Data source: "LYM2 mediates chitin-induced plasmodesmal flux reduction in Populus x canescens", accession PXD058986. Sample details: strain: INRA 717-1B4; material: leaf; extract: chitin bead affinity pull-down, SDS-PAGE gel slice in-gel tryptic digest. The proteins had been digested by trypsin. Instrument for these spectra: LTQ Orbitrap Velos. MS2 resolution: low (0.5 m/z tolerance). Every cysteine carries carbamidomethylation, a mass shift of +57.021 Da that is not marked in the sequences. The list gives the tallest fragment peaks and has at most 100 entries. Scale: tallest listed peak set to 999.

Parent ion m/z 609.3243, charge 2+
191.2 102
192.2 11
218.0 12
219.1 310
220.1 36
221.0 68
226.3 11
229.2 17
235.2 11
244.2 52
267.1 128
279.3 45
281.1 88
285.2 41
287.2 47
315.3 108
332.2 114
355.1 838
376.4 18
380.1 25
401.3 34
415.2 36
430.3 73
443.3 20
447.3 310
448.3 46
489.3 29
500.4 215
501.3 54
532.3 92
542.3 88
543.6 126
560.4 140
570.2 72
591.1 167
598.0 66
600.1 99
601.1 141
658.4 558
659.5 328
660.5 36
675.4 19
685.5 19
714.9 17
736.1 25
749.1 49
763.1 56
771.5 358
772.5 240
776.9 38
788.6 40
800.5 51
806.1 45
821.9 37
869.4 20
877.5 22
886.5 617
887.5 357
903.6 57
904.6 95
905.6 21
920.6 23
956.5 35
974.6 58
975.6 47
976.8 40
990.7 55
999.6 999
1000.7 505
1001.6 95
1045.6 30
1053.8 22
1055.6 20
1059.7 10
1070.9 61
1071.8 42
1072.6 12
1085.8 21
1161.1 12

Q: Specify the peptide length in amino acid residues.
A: The peptide has 11 residues.

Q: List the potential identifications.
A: FALDIDLDAPK
Probability: 99%
Other contenders: none in contention

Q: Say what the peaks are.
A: y2 = 244.2, y3 = 315.3, y4 = 430.3, y6 = 658.4, y7 = 771.5, y8 = 886.5, y9 = 999.6, y9(2+) = 500.4, b2 = 219.1, b3 = 332.2, b4 = 447.3, b5 = 560.4, b6 = 675.4, b8 = 903.6, b9 = 974.6, b5-18 = 542.3, b9-18 = 956.5, a2 = 191.2, a5 = 532.3, b4 13C = 448.3, y8 13C = 887.5, y9 13C = 1000.7

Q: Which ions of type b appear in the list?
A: b2, b3, b4, b5, b6, b8 and b9.

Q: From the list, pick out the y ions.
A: y2, y3, y4, y6, y7, y8 and y9.

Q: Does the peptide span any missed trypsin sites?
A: None.